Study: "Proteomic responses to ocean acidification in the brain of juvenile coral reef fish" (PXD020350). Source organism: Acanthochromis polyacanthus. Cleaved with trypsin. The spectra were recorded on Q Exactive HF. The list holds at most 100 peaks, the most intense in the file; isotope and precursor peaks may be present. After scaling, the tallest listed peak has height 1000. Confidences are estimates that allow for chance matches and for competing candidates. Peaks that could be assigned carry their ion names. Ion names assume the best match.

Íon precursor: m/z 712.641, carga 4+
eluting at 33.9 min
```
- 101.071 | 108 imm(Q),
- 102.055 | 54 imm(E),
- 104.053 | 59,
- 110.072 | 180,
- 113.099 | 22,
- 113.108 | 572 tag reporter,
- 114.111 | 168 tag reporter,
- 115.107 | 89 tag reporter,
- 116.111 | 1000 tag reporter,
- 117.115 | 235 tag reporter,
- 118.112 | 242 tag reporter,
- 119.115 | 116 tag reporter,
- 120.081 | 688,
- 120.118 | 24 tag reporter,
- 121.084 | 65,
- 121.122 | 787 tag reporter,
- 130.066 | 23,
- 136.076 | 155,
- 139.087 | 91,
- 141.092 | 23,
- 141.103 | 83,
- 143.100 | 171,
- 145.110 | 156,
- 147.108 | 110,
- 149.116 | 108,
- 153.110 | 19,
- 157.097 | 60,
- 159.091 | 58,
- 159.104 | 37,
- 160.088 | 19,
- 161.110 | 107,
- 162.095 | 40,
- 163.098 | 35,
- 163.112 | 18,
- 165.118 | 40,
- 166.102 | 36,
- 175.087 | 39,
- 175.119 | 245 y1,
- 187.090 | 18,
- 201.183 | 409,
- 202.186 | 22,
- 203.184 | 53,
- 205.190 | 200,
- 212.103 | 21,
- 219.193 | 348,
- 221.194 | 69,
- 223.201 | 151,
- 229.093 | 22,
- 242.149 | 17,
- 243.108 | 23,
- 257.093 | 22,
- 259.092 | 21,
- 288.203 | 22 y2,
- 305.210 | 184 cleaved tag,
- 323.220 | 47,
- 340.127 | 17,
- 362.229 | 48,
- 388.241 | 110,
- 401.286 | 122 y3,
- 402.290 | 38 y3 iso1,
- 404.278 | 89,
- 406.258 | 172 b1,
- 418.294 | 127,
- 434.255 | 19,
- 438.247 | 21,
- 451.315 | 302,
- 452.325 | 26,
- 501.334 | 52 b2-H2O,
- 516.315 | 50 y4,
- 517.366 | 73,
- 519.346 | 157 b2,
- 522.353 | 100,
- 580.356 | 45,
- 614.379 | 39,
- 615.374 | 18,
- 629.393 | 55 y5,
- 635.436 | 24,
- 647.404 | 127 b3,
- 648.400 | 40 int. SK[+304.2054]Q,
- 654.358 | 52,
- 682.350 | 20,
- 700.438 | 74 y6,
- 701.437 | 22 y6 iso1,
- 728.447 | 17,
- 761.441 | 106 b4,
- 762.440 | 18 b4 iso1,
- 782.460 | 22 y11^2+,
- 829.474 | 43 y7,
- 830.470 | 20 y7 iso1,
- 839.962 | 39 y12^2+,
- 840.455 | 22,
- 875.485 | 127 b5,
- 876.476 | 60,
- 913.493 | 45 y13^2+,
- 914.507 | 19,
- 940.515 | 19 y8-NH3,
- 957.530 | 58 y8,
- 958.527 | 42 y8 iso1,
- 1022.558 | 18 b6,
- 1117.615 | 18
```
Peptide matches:
1. [+304.2054]-TIQNNFFDSSK[+304.2054]QEAIDILR 0.99
Mods: an iTRAQ 8-plex tag on the N-terminus and an iTRAQ 8-plex tag on K11
Chemical formula: C112[13C]14H203N33[15N]2O39
Bonds covered: 16 of 18
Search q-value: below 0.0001
Measured neutral mass: 2846.535 Da
Order not shown by the fragments: S9-K11